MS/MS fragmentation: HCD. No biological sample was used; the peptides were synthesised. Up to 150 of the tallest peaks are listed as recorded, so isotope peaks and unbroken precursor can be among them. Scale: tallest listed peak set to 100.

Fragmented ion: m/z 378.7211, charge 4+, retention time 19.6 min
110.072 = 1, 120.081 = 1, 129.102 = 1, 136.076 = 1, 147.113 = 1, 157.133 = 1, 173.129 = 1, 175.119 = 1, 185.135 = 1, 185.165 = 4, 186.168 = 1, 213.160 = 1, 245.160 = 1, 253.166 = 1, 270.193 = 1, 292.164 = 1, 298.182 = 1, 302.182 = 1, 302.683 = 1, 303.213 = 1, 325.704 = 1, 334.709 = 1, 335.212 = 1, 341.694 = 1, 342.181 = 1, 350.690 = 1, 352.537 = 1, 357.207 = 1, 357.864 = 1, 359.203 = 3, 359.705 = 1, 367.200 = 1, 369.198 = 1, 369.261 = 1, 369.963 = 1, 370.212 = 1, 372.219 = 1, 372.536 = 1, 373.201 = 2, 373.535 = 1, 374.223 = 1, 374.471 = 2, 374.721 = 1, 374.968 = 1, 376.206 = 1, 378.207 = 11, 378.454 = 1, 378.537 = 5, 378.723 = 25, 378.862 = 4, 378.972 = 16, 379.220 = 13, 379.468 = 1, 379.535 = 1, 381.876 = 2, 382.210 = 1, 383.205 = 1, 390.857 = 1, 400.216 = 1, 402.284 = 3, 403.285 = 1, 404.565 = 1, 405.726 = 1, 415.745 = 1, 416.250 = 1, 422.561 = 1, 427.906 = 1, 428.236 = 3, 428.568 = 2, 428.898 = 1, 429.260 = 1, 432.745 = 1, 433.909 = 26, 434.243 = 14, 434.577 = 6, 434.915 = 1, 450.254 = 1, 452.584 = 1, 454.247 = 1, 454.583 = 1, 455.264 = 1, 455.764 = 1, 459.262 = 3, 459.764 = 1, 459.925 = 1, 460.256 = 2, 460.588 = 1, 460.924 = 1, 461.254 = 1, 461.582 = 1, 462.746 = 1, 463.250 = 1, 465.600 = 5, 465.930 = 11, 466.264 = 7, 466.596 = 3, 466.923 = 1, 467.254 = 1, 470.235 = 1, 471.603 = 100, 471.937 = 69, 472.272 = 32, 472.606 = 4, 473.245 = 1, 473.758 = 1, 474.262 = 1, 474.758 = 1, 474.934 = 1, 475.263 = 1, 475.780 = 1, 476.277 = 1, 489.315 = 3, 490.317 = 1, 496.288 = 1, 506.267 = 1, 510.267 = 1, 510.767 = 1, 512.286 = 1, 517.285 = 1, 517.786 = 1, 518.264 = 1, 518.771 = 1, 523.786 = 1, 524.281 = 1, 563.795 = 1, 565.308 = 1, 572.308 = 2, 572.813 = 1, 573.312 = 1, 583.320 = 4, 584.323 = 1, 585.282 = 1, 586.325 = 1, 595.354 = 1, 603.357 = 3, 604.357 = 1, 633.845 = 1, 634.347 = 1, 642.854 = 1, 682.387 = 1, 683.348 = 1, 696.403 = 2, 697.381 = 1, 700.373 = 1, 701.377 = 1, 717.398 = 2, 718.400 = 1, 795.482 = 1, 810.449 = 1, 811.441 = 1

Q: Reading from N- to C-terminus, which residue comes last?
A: Lysine (K).

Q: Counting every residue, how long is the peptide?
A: Length: 13 residues.

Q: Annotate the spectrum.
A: 129.102 is y1-H2O; 147.113 is y1; 185.135 is b3²⁺; 185.165 is a2; 186.168 is a2 isotope; 213.160 is b2; 245.160 is y4²⁺; 270.193 is internal LR; 298.182 is b5²⁺; 302.182 is y5²⁺; 302.683 is y5²⁺ isotope; 303.213 is y2; 341.694 is b6²⁺; 350.690 is y6-NH3²⁺; 359.203 is y6²⁺; 359.705 is y6²⁺ isotope; 369.261 is b3; 374.223 is parent-H2O⁴⁺; 374.471 is parent-H2O⁴⁺ isotope; 374.721 is parent-H2O⁴⁺ 2nd isotope; 374.968 is parent-H2O⁴⁺ 3rd isotope; 378.723 is parent⁴⁺; 378.972 is parent⁴⁺ isotope; 379.220 is parent⁴⁺ 2nd isotope; 379.468 is parent⁴⁺ 3rd isotope; 381.876 is y10³⁺; 382.210 is y10³⁺ isotope; 383.205 is internal RPE; 402.284 is y3; 403.285 is y3 isotope; 415.745 is y7²⁺; 416.250 is y7²⁺ isotope; 433.909 is y11³⁺; 434.243 is y11³⁺ isotope; 434.577 is y11³⁺ 2nd isotope; 434.915 is y11³⁺ 3rd isotope; 450.254 is y8-H2O²⁺; 455.264 is b8²⁺; 455.764 is b8²⁺ isotope; 459.262 is y8²⁺; 459.764 is y8²⁺ isotope; 470.235 is internal RPES; 471.603 is y12³⁺; 471.937 is y12³⁺ isotope; 472.272 is y12³⁺ 2nd isotope; 472.606 is y12³⁺ 3rd isotope; 489.315 is y4; 490.317 is y4 isotope; 496.288 is internal LRPE; 512.286 is b9²⁺; 523.786 is y9²⁺; 563.795 is y10-NH3²⁺; 572.308 is y10²⁺; 572.813 is y10²⁺ isotope; 573.312 is y10²⁺ 2nd isotope; 586.325 is y5-NH3; 595.354 is b5; 603.357 is y5; 604.357 is y5 isotope; 682.387 is b6; 700.373 is y6-NH3; 701.377 is y6-NH3 isotope; 717.398 is y6; 718.400 is y6 isotope

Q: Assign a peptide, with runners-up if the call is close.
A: VLRPESLNNSVRK (prob. 99%)

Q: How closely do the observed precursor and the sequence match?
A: The theoretical m/z is 378.7218, which gives an error of -1.8 ppm.

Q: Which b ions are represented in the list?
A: b2, b3, b5, b6, b8 and b9.